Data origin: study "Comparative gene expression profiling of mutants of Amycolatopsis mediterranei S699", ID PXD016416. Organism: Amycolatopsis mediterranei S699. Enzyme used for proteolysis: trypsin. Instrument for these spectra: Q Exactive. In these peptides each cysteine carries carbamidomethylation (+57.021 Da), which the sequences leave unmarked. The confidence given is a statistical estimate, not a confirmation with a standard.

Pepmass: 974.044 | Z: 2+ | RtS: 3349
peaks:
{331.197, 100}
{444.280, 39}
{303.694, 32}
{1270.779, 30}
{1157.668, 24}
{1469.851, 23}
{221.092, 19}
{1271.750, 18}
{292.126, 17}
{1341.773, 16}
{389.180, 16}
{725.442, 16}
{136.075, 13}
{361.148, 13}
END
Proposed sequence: YGASVQALSDLTLLALPSK
Assignment confidence: fairly high, 90%
Elemental formula: C88H147N21O28
Intensity explained: 78%
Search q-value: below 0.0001
From protein: histidine kinase (RAM_07475, A0A9R0NSU0)
Order not shown by the fragments: Y1-G2, S4-V5, S9-A15, P17-K19
Peaks accounted for: 136.075 [imm. Y] | 221.092 [b2] | 292.126 [b3] | 331.197 [y3] | 361.148 [b4-18] | 444.280 [y4] | 1157.668 [y11] | 1270.779 [y12] | 1341.773 [y13] | 1469.851 [y14]